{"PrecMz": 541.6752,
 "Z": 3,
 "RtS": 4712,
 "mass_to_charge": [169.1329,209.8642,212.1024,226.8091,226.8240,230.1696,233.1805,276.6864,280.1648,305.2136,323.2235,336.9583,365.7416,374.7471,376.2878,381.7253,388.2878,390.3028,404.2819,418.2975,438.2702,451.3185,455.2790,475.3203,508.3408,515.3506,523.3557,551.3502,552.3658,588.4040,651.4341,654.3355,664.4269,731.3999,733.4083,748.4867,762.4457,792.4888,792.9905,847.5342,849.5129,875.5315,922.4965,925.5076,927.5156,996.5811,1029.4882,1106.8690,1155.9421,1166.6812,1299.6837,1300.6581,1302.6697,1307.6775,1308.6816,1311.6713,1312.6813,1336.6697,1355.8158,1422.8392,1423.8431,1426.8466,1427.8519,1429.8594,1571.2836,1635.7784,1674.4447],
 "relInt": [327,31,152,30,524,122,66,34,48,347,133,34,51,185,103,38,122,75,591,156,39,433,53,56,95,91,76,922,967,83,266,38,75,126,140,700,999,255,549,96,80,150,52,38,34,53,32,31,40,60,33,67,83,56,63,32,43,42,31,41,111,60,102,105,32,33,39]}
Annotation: 451.3185: y1+ +K(+304.21), 552.3658: y2+ +T, 276.6864: y2++, 651.4341: y3+ +V, 748.4867: y4+ +P, 374.7471: y4++, 404.2819: b1+ +(+304.21)-V, 551.3502: b2+ +F, 762.4457: b4+ +PN, 875.5315: b5+ +I, 365.7416: y4-H2O++, 376.2878: a1+, 523.3557: a2+, 847.5342: a5+, 212.1024: internal PN, 305.2136: intact tag
Putative IDs:
1) (+304.21)-VFPNIPVTK(+304.21), 0.99
Elemental formula: C65[13C]14H129N13[15N]4O18
Theoretical neutral mass: 1622.0053 Da
Mass error: -0.9 ppm
Share of listed intensity explained: 56%
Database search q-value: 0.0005
From protein: Large ribosomal subunit protein uL16 (rplP, Q6MJ21)
Location: 68-76
Taxon: Bdellovibrio bacteriovorus
Observed mass: 1622.004 Da
Residues whose order the peaks leave open: P3-N4

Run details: The sample analysed here came from Bdellovibrio bacteriovorus HD100. Digestion of the proteins employed trypsin. Instrument = Orbitrap Fusion Lumos.